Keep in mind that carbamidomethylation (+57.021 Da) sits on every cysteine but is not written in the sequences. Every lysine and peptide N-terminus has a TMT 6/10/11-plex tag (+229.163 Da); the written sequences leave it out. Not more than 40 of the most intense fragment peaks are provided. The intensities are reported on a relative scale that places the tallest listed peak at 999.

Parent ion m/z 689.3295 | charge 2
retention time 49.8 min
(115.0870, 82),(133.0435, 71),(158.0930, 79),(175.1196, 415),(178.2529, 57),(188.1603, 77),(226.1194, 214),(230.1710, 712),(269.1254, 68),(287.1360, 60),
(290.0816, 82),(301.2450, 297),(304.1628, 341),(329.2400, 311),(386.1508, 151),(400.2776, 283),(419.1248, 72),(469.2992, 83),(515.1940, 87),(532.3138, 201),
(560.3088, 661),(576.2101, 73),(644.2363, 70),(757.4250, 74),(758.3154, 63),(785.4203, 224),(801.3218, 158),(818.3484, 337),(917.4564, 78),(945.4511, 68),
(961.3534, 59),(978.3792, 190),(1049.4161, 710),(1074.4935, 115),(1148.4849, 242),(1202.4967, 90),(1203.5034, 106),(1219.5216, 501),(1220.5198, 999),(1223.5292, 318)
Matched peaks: 175.1196 -> y1 +R, 304.1628 -> y2 +E, 818.3484 -> y6, 978.3792 -> y7 +C, 1049.4161 -> y8 +A, 329.2400 -> b1 +V, 400.2776 -> b2 +A, 560.3088 -> b3 +C, 785.4203 -> b5 +PQ, 945.4511 -> b6 +C, 1074.4935 -> b7 +E, 158.0930 -> y1-NH3, 287.1360 -> y2-NH3, 576.2101 -> y4-NH3, 801.3218 -> y6-NH3, 961.3534 -> y7-NH3, 301.2450 -> a1, 532.3138 -> a3, 757.4250 -> a5, 917.4564 -> a6, 226.1194 -> PQ internal, 290.0816 -> CE internal, 386.1508 -> CPQ internal, 419.1248 -> CEE internal, 515.1940 -> PQCE internal, 644.2363 -> PQCEE internal, 133.0435 -> imm. C(cam), 230.1710 -> tag ion
Suggested sequence: VACPQCEER [0.99]
PTMs: only the fixed ones | Chemical formula: C52[13C]4H93N16[15N]O19S2 | Calculated monoisotopic mass: 1376.6380 Da | Matched intensity: 70% | Backbone bonds with an ion: 7 of 8 | Protein match: Iron-sulfur cluster carrier protein (Dhaf_3049, B8G011) | Position in protein: 210-218 | Species: Desulfitobacterium hafniense | Neutral mass: 1376.644 Da

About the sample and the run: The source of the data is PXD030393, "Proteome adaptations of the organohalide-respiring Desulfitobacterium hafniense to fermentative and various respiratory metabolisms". Organism: Desulfitobacterium hafniense DCB-2. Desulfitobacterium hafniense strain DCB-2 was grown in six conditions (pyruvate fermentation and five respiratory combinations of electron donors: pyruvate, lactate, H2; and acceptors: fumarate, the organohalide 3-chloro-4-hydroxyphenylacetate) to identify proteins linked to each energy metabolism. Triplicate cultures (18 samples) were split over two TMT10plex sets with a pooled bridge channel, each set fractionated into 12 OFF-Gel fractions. The sample: strain: DCB-2; material: cells; extract: OFF-Gel peptide fraction; fraction: 02. Proteins were cut into peptides with trypsin. Instrument: Orbitrap Fusion Lumos (fragmentation by HCD).